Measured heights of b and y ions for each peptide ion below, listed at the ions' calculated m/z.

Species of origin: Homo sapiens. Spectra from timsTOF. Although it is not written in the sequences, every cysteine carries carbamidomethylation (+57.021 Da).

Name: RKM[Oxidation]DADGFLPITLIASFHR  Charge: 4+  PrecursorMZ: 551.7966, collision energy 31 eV
367.1685 633 b6++
459.2463 666 y3
469.2134 999 b8++
472.7693 433 y8++
525.7555 999 b9++
546.2783 899 y4
574.2819 621 b10++
577.8376 633 y10++
617.3154 100 y5
618.3028 710 b5
630.8239 977 b11++
730.3995 810 y6
733.3298 100 b6
790.3512 611 b7
843.4835 788 y7
937.4196 344 b8
944.5312 389 y8
960.4879 455 y17++
1050.5037 744 b9
1154.6681 344 y10

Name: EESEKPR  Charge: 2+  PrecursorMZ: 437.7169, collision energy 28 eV
272.1717 228 y2
400.2667 657 y3
529.3093 579 y4
616.3413 999 y5
745.3839 368 y6

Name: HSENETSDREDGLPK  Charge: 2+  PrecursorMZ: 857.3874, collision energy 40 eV
225.0982 999 b2
244.1656 942 y2
414.2711 556 y4
814.4418 431 y7
1185.4767 885 b10
1300.5037 386 b11
1470.6091 579 b13

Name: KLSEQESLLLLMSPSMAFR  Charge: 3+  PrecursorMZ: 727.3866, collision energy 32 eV
358.1847 449 b6++
393.2245 439 y3
398.1945 280 y7++
458.2427 375 b8++
514.7848 999 b9++
524.2650 322 y4
571.3268 344 b10++
576.7988 576 y10++
611.2970 322 y5
627.8688 470 b11++
708.3497 565 y6
736.9051 396 b13++
795.3818 312 y7
802.3941 301 b7
915.4782 396 b8
926.4222 58 y8
926.4708 460 y16++
1028.5623 396 b9
1039.5063 370 y9
1141.6464 153 b10

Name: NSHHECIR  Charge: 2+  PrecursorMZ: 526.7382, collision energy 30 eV
476.2000 503 b4
577.2762 999 y4
714.3351 935 y5
765.2733 290 b6
938.4261 129 y7

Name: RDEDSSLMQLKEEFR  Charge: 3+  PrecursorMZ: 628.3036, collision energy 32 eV
475.2587 611 y7++
516.2049 999 b4
580.2725 208 y4
597.3210 719 y9++
690.2689 431 b6
708.3675 410 y5
803.3530 424 b7
821.4516 158 y6
934.3935 446 b8
949.5101 316 y7

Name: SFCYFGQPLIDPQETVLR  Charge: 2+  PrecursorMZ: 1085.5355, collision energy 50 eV
558.2017 999 b4
762.2916 775 b6
842.4730 745 y7
890.3502 492 b7
957.5000 447 y8
1070.5841 999 y9
1100.4869 447 b9
1213.5710 656 b10
1280.7208 716 y11
1465.8009 641 y13

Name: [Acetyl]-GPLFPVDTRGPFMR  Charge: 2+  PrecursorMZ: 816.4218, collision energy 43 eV
175.1190 434 y1
457.2445 393 b4
554.2973 999 b5
653.3657 538 b6
864.4509 310 y7
979.4778 579 y8
1078.5463 124 y9
1435.7515 62 y12